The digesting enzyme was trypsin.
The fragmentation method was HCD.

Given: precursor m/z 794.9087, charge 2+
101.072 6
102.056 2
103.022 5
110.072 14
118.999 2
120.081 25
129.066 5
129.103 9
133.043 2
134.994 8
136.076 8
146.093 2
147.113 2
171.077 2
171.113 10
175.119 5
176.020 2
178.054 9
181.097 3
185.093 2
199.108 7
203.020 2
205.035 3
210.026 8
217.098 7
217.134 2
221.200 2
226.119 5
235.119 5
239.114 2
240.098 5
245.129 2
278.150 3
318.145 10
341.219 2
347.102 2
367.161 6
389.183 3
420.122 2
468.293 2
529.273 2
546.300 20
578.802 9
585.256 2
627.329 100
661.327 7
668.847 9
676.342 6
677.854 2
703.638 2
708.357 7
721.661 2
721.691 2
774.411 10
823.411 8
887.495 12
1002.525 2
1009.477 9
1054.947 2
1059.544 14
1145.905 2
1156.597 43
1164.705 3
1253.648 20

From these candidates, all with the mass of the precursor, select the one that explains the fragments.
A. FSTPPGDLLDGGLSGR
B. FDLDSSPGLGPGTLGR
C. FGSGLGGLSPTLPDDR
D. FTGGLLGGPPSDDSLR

A fits best. Matches (b and y ions) = 12 for A, 1 for B, 1 for C and 1 for D.

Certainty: 0.99
Peak identities: 120.081: imm F, 171.113: int(GL), 175.119: y1, 181.097: int(TP-H2O), 199.108: int(TP), 217.098: b2-H2O, 318.145: b3-H2O, 367.161: int(PPGD), 529.273: y6-NH3, 546.300: y6, 578.802: y12²⁺, 627.329: y13²⁺, 661.327: y7, 668.847: y14-H2O²⁺, 677.854: y14²⁺, 774.411: y8, 887.495: y9, 1002.525: y10, 1059.544: y11, 1156.597: y12, 1253.648: y13